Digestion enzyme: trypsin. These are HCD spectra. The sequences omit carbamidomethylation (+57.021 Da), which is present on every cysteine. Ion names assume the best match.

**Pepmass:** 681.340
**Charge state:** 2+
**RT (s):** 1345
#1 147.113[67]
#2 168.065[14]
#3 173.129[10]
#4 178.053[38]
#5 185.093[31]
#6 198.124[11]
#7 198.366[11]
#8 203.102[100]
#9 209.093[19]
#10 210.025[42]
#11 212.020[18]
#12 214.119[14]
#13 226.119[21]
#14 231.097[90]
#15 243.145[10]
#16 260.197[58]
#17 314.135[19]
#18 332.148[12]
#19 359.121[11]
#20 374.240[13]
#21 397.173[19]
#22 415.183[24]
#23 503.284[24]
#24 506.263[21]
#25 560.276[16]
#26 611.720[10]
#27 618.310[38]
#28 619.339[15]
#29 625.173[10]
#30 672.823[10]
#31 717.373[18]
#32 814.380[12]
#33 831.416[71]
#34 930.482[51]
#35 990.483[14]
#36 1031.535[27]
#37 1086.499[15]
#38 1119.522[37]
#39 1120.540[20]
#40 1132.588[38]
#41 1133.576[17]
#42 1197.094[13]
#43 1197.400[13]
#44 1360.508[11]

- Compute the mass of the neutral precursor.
  1360.665 Da, from (m/z − 1.00728) × 2.

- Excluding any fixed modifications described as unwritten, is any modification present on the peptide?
  No, there is none to report.

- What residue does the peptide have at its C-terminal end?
  Residue: lysine (K).

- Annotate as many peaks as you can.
  147.113 y1 +K, 260.197 y2 +I, 506.263 y4 +MD, 619.339 y5 +I, 990.483 y8 +DQQ, 1119.522 y9 +E, 560.276 y9++, 243.145 b2 +NK, 226.119 b2-NH3, 672.823 p-NH3++

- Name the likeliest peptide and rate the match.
  NKEDQQIMDIK - 0.99

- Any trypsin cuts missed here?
  1, after K2.

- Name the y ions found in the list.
  y1, y2, y4, y5, y8 and y9.

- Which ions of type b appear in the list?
  b2.

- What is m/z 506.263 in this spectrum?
  At m/z 506.263 the ion is y4, which denotes the last 4 residues (MDIK), charge 1+.